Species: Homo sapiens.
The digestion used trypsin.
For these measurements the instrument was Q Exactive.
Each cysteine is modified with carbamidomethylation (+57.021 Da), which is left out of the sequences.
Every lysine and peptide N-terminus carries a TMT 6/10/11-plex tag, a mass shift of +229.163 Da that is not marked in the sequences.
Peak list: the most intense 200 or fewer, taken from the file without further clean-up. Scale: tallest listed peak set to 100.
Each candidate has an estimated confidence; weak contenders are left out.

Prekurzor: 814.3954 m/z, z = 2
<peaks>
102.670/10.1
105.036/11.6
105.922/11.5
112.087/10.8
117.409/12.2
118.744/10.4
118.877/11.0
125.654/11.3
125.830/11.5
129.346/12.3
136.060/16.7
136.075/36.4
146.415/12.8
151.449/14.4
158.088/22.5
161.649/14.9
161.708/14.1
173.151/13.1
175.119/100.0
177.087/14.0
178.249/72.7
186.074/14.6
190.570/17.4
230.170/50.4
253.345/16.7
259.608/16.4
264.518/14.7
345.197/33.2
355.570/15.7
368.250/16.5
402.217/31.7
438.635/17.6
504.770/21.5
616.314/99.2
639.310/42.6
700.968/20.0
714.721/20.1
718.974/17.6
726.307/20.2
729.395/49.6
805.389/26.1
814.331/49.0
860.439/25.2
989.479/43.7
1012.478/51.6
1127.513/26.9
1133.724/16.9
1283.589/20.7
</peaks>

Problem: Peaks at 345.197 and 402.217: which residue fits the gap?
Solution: With a residue mass of 57.021, glycine (G) matches the gap of 57.020.

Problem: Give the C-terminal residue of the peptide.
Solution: R = arginine.

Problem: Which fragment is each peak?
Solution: 175.119 y1; 639.310 y5; 1012.478 y8; 1127.513 y9; 1283.589 y11; 345.197 b1; 402.217 b2; 616.314 b4; 729.395 b5; 860.439 b6; 989.479 b7; 805.389 precursor-H2O^2; 112.087 imm R-NH3; 136.075 imm Y; 230.170 intact tag

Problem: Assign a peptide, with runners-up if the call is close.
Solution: DGVDLMESYVDR (high, 99%)

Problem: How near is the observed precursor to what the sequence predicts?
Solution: With a calculated m/z of 814.3954, the error comes to 0.0 ppm.